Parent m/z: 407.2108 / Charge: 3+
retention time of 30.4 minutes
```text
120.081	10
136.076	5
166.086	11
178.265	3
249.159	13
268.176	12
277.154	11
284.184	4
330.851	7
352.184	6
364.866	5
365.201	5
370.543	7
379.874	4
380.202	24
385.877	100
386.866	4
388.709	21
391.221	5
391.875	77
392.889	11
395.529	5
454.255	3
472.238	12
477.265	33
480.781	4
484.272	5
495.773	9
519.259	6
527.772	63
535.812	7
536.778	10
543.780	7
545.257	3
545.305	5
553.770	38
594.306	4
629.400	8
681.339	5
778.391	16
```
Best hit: IYKKYPNM[Oxidation]F (0.99)
PTMs: oxidation on M8
Calculated monoisotopic mass: 1218.6107 Da
Cleavages seen: 4 of 8
Protein: Adenosylhomocysteinase 3 (AHCYL2, Q96HN2)
Position in protein: 318-326
Protein's organism: Homo sapiens
Measured neutral mass: 1218.611 Da
Order not shown by the fragments: K3-N7
Peaks accounted for:
```text
120.081	10 "Imm-F"
136.076	5 "Imm-Y"
166.086	11 "y1"
178.265	3 "?"
249.159	13 "a2"
268.176	12 "?"
277.154	11 "b2"
284.184	4 "?"
330.851	7 "?"
352.184	6 "?"
364.866	5 "?"
365.201	5 "?"
370.543	7 "?"
379.874	4 "?"
380.202	24 "?"
385.877	100 "precursor-CH4SO+++"
386.866	4 "?"
388.709	21 "?"
391.221	5 "?"
391.875	77 "?"
392.889	11 "?"
395.529	5 "?"
454.255	3 "b7++"
472.238	12 "y7++"
477.265	33 "?"
480.781	4 "?"
484.272	5 "?"
495.773	9 "?"
519.259	6 "b8-NH3++"
527.772	63 "b8++"
535.812	7 "?"
536.778	10 "?"
543.780	7 "?"
545.257	3 "y8-NH3++"
545.305	5 "?"
553.770	38 "y8++"
594.306	4 "?"
629.400	8 "?"
681.339	5 "?"
778.391	16 "?"
```

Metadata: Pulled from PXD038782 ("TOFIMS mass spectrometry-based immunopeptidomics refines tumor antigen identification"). Biological source: Homo sapiens. Recorded for this sample: extract: HLA ligand immunoaffinity purification; method: Orbitrap Fusion Lumos DDA. The peptides went into the measurement without being digested by a protease. For these spectra the fragmentation method was CID.